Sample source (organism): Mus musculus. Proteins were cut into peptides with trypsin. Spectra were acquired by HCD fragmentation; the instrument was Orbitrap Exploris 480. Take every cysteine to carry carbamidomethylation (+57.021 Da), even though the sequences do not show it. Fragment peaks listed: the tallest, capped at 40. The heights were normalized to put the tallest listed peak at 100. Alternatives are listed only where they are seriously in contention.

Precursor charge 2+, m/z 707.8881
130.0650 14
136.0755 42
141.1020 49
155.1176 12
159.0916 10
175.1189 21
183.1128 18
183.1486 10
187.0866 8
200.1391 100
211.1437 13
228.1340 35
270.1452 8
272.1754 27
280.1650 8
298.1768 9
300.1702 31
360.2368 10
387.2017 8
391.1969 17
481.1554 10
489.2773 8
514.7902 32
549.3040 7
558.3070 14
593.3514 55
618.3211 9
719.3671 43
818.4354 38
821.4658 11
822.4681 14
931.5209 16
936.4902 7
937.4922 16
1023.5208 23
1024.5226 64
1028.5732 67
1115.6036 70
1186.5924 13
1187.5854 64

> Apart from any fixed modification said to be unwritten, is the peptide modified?
Negative.

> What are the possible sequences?
IWSPLVTEEGKR
Chance of being right: 99%

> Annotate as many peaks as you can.
immonium W 159.0916 | y1 175.1189 | a2 272.1754 | internal SPL-H2O 280.1650 | internal SPL 298.1768 | b2 300.1702 | y3 360.2368 | b3 387.2017 | y4 489.2773 | y9++ 514.7902 | y10-H2O++ 549.3040 | y10++ 558.3070 | y5 618.3211 | y6 719.3671 | y7 818.4354 | y8 931.5209 | y9 1028.5732 | y10 1115.6036
Looks chimeric with: NLYSDDIPHALR (2+, m/z 707.36): b2 228.1340 | b3 391.1969 | y5 593.3514 | y7 821.4658 | y8 936.4902 | y9 1023.5208 | y10 1186.5924